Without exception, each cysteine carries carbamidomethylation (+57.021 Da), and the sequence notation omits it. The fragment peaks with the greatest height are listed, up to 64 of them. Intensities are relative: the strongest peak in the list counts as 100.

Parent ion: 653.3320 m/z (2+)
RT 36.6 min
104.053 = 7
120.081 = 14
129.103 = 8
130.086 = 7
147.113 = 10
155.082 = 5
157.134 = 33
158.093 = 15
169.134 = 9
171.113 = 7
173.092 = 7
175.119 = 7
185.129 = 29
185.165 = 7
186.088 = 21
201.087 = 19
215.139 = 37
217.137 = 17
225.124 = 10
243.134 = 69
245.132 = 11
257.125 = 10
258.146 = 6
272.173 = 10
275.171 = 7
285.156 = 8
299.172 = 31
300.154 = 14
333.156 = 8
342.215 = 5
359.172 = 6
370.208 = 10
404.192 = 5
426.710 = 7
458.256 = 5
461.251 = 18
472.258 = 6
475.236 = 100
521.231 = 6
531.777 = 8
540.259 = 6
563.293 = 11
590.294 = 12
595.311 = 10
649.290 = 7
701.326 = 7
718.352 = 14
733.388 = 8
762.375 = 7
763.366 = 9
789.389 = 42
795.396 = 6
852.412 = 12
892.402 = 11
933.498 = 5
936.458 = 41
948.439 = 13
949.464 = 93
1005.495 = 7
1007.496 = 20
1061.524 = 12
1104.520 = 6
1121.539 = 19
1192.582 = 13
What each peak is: 147.113 -> y1 +K; 275.171 -> y2 +Q; 461.251 -> y3 +W; 590.294 -> y4 +E; 718.352 -> y5 +Q; 789.389 -> y6 +A; 936.458 -> y7 +F; 1007.496 -> y8 +A; 1121.539 -> y9 +N; 1192.582 -> y10 +A; 185.129 -> b2 +IA; 299.172 -> b3 +N; 370.208 -> b4 +A; 129.103 -> y1-H2O; 130.086 -> y1-NH3; 258.146 -> y2-NH3; 701.326 -> y5-NH3; 1104.520 -> y9-NH3; 157.134 -> a2; 342.215 -> a4; 257.125 -> int(ANA); 333.156 -> int(NAF); 404.192 -> int(ANAF); 120.081 -> immonium F
Likeliest peptide: IANAFAQEWQK
Probability correct: 0.99
Modifications: none
Chemical formula: C60H88N16O17
Theoretical neutral mass: 1304.6513 Da
Mass error: -1.4 ppm
Bonds covered: 10 of 10
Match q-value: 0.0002
Measured neutral mass: 1304.649 Da
Probable second peptide in the scan: LMLGELQSDSGR, charge 2, m/z 653.33; its peaks: 175.119 -> y1; 245.132 -> b2; 521.231 -> y5; 649.290 -> y6; 762.375 -> y7; 948.439 -> y9; 1061.524 -> y10

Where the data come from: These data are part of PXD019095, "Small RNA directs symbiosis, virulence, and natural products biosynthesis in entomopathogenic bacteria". The sample analysed here came from Photorhabdus laumondii. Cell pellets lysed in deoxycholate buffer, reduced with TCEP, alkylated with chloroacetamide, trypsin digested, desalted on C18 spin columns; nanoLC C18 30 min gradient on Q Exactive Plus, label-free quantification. The enzyme used for digestion was trypsin.